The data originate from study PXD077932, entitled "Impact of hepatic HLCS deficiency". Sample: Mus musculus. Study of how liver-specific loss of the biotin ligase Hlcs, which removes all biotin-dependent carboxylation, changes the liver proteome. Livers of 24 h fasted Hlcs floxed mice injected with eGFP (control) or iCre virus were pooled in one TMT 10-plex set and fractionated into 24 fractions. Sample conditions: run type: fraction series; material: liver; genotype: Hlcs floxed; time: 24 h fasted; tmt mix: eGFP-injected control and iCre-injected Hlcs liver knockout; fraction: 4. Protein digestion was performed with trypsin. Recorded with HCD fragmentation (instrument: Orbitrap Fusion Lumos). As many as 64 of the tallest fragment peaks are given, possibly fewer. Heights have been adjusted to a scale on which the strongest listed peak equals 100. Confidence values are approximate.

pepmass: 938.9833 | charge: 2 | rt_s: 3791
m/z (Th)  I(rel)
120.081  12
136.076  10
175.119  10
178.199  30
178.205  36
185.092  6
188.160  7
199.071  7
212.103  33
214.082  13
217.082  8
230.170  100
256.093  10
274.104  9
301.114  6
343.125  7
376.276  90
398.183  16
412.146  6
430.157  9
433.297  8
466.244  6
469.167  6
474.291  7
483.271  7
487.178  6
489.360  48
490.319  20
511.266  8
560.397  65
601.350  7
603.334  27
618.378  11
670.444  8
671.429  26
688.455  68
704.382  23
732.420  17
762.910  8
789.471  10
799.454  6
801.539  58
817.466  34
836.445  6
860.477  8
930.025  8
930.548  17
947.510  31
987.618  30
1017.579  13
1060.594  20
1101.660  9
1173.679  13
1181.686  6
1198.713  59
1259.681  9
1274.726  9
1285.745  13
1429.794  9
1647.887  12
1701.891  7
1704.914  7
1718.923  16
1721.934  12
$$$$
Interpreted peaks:
185.092 int. SP
199.071 int. SE-H2O
212.103 int. PN
214.082 b3-H2O
217.082 int. SE
230.170 tag ion
256.093 int. GSE-H2O
274.104 int. GSE
301.114 b4-H2O
376.276 y1
398.183 int. PNW
430.157 b5-H2O
487.178 b6-H2O
489.360 y2
511.266 int. PNWL
560.397 y3
670.444 y4-H2O
671.429 y4-NH3
688.455 y4
801.539 y5
987.618 y6
1101.660 y7
1181.686 y8-NH3
1198.713 y8
1285.745 y9
1429.794 y11
Shortlist:
1) SSGSEGSSPNWLQALK(+229.16)	99%
Modified residues: a TMT 6/10/11-plex tag on K16
Chemical formula: C78[13C]4H130N21[15N]O28
Precursor error: -0.5 ppm
Backbone bonds with an ion: 10 of 15
Protein match: 182 kDa tankyrase-1-binding protein (Tnks1bp1, P58871)
Residues: 1699-1714
Organism: Mus musculus
Neutral mass: 1875.952 Da